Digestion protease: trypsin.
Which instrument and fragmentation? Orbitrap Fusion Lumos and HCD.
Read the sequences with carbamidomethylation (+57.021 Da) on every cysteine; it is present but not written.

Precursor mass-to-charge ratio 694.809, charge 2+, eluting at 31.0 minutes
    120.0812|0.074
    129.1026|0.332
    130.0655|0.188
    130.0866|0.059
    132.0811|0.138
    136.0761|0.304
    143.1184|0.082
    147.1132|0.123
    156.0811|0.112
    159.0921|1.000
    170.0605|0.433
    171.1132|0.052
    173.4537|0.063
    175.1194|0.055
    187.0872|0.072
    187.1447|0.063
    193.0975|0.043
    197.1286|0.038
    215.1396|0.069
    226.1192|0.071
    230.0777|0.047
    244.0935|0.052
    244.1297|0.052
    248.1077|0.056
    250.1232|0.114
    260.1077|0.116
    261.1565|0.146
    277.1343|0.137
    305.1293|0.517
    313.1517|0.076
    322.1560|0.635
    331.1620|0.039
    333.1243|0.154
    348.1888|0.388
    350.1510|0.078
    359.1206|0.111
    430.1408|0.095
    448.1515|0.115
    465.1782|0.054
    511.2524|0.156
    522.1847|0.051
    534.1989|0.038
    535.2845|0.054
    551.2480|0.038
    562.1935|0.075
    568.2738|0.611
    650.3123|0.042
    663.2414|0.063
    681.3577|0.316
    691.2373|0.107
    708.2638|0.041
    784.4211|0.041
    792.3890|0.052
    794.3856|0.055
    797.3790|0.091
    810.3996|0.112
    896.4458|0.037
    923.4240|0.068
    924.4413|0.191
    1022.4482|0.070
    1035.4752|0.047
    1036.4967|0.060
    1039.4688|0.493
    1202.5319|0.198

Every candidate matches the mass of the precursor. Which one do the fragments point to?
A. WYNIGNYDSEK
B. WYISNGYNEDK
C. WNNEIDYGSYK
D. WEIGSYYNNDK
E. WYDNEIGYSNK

Option E: WYDNEIGYSNK.

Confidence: near certain
Identified fragments: 129.1026: y1-H2O, 130.0866: y1-NH3, 136.0761: imm(Y), 143.1184: internal IG-CO, 147.1132: y1, 159.0921: imm(W), 171.1132: internal IG, 230.0777: internal DN, 244.0935: internal NE, 244.1297: y2-NH3, 261.1565: y2, 322.1560: a2, 331.1620: y3-NH3, 348.1888: y3, 350.1510: b2, 359.1206: internal DNE, 465.1782: b3, 511.2524: y4, 522.1847: internal YDNE, 551.2480: y5-NH3, 562.1935: b4-NH3, 568.2738: y5, 681.3577: y6, 691.2373: b5-NH3, 708.2638: b5, 792.3890: y7-H2O, 810.3996: y7, 924.4413: y8, 1022.4482: y9-NH3, 1039.4688: y9, 1202.5319: y10